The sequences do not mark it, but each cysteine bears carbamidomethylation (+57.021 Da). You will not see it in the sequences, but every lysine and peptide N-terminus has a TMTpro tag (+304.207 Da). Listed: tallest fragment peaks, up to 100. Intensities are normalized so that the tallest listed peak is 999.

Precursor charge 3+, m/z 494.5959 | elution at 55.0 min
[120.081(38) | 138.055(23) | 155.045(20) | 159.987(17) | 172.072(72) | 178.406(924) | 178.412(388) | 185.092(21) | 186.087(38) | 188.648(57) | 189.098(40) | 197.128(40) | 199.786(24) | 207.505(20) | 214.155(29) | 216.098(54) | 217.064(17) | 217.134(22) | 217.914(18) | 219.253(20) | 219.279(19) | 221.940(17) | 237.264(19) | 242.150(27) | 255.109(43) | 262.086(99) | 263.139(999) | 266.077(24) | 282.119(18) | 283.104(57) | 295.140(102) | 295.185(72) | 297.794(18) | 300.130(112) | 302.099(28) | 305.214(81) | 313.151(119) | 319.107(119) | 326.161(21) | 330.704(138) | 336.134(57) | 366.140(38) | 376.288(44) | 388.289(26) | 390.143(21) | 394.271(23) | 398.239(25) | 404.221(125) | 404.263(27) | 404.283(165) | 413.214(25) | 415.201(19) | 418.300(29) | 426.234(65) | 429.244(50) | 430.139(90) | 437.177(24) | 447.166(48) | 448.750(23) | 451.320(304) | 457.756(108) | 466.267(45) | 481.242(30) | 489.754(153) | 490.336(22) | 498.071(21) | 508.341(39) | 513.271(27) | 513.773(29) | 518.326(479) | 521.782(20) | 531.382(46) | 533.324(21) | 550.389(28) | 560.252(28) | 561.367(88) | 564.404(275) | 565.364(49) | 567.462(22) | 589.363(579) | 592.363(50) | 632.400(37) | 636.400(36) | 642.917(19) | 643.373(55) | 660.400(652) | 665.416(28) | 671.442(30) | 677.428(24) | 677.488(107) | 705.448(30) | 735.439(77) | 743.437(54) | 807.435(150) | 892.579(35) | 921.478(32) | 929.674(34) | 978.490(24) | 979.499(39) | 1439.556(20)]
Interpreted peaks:
y2 263.139
b1 404.283
b2 518.326
b3 589.363
b4 660.400
b5 807.435
b6 921.478
b4-NH3 643.373
b5-CH4SO 743.437
a1 376.288
a2 490.336
a3 561.367
NGQ internal 300.130
M(ox)NG internal 319.107
AM(ox)NG internal 390.143
NGQL internal 413.214
M(ox)NGQ internal 447.166
Imm-F 120.081
cleaved tag 305.214
Likeliest peptide: VNAAM(ox)NGQLPF (0.99)
Mods: oxidation on M5
Molecular formula: C59[13C]7H105N15[15N]2O19S
Monoisotopic mass: 1480.7669 Da
Intensity explained: 42%
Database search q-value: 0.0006
Source protein: Septin-10 (SEPTIN10, Q9P0V9)
Taxon: Homo sapiens
Peptide ends: one end was not made by the enzyme

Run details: Species: Homo sapiens. Conditions of this sample: strain: HCT116; material: cell lysate; extract: soluble fraction after 48-58 °C heat gradient; multiplexed treatments: water control, O-acetyl-ADP-ribose, ADP-ribose, nicotinamide, NAD, AMP (1 mM each). Protein digestion was performed with trypsin. Recorded with HCD fragmentation (instrument: Orbitrap Fusion Lumos).